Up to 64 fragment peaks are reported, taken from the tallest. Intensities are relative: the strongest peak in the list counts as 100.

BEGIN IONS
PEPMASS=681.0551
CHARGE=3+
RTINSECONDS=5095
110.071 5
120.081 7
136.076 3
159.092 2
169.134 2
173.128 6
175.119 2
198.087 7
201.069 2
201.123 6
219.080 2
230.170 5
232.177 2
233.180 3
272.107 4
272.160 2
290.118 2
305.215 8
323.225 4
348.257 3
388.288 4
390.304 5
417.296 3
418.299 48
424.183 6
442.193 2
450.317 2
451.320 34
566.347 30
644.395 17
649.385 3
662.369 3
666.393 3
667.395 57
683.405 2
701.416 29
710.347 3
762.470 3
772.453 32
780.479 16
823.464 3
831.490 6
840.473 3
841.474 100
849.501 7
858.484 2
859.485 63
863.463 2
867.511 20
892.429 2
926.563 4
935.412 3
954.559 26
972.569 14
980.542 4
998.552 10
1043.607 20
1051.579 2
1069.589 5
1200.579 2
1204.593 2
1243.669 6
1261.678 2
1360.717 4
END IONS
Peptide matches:
#1 (+304.21)-IPEGASLAMSLTDK(+304.21)	99%
Mods: a TMTpro tag on the N-terminus and a TMTpro tag on K14; Molecular formula: C77[13C]14H155N17[15N]4O28S; Theoretical neutral mass: 2040.1422 Da; Precursor mass error: +0.6 ppm; Intensity explained: 86%
Peak assignments:
- 841.474: b(6)-H2O
- 859.485: b(6)
- 667.395: y(3)
- 418.299: b(1)
- 451.320: y(1)
- 772.453: b(5)
- 566.347: y(2)
- 701.416: b(4)
- 954.559: b(7)-H2O
- 867.511: y(5)
- 1043.607: b(8)
- 644.395: b(3)
- 780.479: y(4)
- 972.569: b(7)
- 998.552: y(6)
- 305.215: intact tag
- 849.501: y(5)-H2O
- 173.128: internal-SL-CO
- 201.123: internal-SL
- 1243.669: b(10)-H2O
- 831.490: a(6)
- 390.304: a(1)
- 1069.589: y(7)
- 272.107: internal-AMS-H2O
- 980.542: y(6)-H2O
- 649.385: y(3)-H2O
- 762.470: y(4)-H2O
- 219.080: internal-MS
- 442.193: internal-PEGAS
- 272.160: internal-ASL
- 1261.678: b(10)
- 683.405: b(4)-H2O
- 290.118: internal-AMS
- 1051.579: y(7)-H2O
- 201.069: internal-MS-H2O

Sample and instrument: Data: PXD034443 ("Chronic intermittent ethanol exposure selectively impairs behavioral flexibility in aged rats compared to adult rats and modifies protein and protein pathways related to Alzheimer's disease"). Taxonomy: Rattus norvegicus. Conditions of this sample: material: hippocampus; time: aged (70 weeks old at start); tmt mix: ethanol gavage and water gavage rats; fraction: 7. The peptides come from proteins digested with trypsin. Source instrument: Q Exactive HF.